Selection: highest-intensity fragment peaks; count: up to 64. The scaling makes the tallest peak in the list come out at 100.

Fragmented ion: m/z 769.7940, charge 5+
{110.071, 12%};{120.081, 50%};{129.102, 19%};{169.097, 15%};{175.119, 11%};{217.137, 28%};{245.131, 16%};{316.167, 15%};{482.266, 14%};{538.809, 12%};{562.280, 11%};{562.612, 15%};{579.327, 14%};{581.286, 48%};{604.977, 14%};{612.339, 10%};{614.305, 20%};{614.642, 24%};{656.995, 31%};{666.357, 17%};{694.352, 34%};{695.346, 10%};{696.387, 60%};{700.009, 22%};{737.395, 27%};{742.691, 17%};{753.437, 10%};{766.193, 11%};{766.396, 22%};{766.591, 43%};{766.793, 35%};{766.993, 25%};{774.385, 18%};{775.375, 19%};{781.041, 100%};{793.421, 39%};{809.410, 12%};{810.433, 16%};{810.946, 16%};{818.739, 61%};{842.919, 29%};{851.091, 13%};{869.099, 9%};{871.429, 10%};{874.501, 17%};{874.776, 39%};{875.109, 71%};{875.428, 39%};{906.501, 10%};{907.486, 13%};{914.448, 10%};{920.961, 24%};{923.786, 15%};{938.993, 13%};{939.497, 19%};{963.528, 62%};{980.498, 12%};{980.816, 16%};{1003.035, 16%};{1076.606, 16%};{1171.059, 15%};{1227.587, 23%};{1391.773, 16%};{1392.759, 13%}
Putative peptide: VSDREAWIRFASEHGVQEQDIPAFLGIVDKFER, probability 99%
Modifications: none; Monoisotopic mass: 3843.9333 Da; Error: +0.1 ppm; Intensity explained: 81%; Cleavages seen: 19 of 32; From protein: Histidine--tRNA ligase (Amuc_1397, B2UKU8); Position in protein: 164-196; Taxon: Akkermansia muciniphila; Order not shown by the fragments: V1-A11, S12-E13, K30-E32
Interpreted peaks: 110.071 H immonium | 120.081 F immonium | 169.097 b2-H2O | 175.119 y1 | 316.167 PAF internal | 482.266 y8²⁺ | 538.809 y9²⁺ | 562.280 b14³⁺ | 562.612 b14³⁺ isotope | 579.327 y4 | 581.286 b15³⁺ | 612.339 y10²⁺ | 614.305 b16³⁺ | 614.642 b16³⁺ isotope | 656.995 b17³⁺ | 666.357 b11²⁺ | 694.352 y5 | 696.387 y12²⁺ | 700.009 b18³⁺ | 742.691 b19³⁺ | 766.193 prec-H2O⁵⁺ | 766.396 prec-NH3⁵⁺ | 766.591 prec-NH3⁵⁺ isotope | 766.793 prec-NH3⁵⁺ 2nd isotope | 766.993 prec-NH3⁵⁺ 3rd isotope | 774.385 b13²⁺ | 781.041 b20³⁺ | 793.421 y6 | 810.433 y14²⁺ | 818.739 b21³⁺ | 842.919 b14²⁺ | 851.091 b22³⁺ | 871.429 b15²⁺ | 874.776 b23³⁺ | 875.109 b23³⁺ isotope | 906.501 y7 | 920.961 b16²⁺ | 923.786 b24³⁺ | 938.993 y16²⁺ | 939.497 y16²⁺ isotope | 963.528 y8 | 980.498 b26³⁺ | 1003.035 y17²⁺ | 1076.606 y9 | 1171.059 b20²⁺ | 1227.587 b21²⁺ | 1391.773 y12

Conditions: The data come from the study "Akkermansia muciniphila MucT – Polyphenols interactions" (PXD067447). This sample is of Akkermansia muciniphila ATCC BAA-835 origin. Sample conditions: strain: MucT (ATCC BAA-835); material: cells; medium: basal medium; treatment: vehicle control; time: 12 h. The proteins were cleaved with trypsin. Fragment spectra were generated by HCD and measured on Orbitrap Exploris 480.